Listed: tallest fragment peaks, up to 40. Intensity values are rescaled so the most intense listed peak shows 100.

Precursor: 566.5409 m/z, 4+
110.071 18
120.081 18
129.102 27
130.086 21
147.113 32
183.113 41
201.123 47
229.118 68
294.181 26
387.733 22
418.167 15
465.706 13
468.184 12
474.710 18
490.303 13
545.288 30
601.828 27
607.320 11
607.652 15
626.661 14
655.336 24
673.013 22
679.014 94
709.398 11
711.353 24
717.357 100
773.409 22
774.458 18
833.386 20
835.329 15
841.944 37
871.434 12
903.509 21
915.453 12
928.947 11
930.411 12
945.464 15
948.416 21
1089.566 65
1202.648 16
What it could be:
1. LDASGHHETLIGEEQRPVFK 99%
Mass error: -2.1 ppm; Cleavages seen: 14 of 19; Neutral mass: 2262.134 Da
Fragment matches: 110.071 immonium H | 120.081 immonium F | 129.102 y1-H2O | 130.086 y1-NH3 | 147.113 y1 | 201.123 a2 | 229.118 b2 | 294.181 y2 | 387.733 y6(2+) | 465.706 b9-H2O(2+) | 474.710 b9(2+) | 490.303 y4 | 545.288 y9(2+) | 601.828 y10(2+) | 607.320 y15(3+) | 607.652 y15(3+)+i | 655.336 y17(3+) | 679.014 y18(3+) | 717.357 y19(3+) | 773.409 y13(2+) | 774.458 y6 | 841.944 y14(2+) | 903.509 y7 | 930.411 b9-H2O | 948.416 b9 | 1089.566 y9 | 1202.648 y10

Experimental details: The sample analysed here came from Homo sapiens. Fragmentation technique: HCD.